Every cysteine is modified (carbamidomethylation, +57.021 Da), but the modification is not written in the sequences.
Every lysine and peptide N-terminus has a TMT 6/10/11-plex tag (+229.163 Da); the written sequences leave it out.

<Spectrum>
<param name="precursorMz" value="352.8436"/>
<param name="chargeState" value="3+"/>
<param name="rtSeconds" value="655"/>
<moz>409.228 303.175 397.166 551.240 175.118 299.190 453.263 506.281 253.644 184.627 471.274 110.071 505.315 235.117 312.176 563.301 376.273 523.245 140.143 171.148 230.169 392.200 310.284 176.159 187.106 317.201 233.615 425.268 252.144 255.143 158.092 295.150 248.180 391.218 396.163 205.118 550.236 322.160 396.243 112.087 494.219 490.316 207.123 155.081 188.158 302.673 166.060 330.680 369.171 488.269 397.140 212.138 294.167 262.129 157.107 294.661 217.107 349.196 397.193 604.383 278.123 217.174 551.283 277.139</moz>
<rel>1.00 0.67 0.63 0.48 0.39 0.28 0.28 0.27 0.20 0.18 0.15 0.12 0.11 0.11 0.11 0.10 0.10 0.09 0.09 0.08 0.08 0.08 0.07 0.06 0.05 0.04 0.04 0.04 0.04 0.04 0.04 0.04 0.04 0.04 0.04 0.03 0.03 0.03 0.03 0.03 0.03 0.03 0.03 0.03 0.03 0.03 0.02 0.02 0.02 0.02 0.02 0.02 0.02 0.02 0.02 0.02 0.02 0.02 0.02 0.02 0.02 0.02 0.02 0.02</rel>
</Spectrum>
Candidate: S[+79.9663]PGPPHR
Match probability: 0.99
Modifications: phosphorylation on S1; Calculated mass: 1055.5116 Da; Precursor mass error: -2.5 ppm; Explained intensity: 63%; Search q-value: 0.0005; Species: Danio rerio; Observed mass: 1055.509 Da
Labelled peaks: y(3) = 409.23, b(1) = 397.17, b(3) = 551.24, y(1) = 175.12, b(3)-H3PO4 = 453.26, y(4) = 506.28, y(4) 2+ = 253.64, immonium H = 110.07, PH internal = 235.12, y(2) = 312.18, y(5) = 563.30, a(3) = 523.25, whole tag = 230.17, y(3)-NH3 = 392.20, y(1)-NH3 = 158.09, y(2)-NH3 = 295.15, y(3)-H2O = 391.22, y(3) 2+ = 205.12, b(2)-H3PO4 = 396.24, immonium R-NH3 = 112.09, b(2) = 494.22, PH-CO internal = 207.12, PG internal = 155.08, y(6) 2+ = 330.68, a(1) = 369.17, y(4)-H2O = 488.27, y(2)-H2O = 294.17, y(1)-H2O = 157.11

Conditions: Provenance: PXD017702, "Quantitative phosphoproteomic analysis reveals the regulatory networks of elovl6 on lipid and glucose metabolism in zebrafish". In terms of species, the sample is from Danio rerio. Enzyme: trypsin. Data were collected with HCD fragmentation on Q Exactive Plus.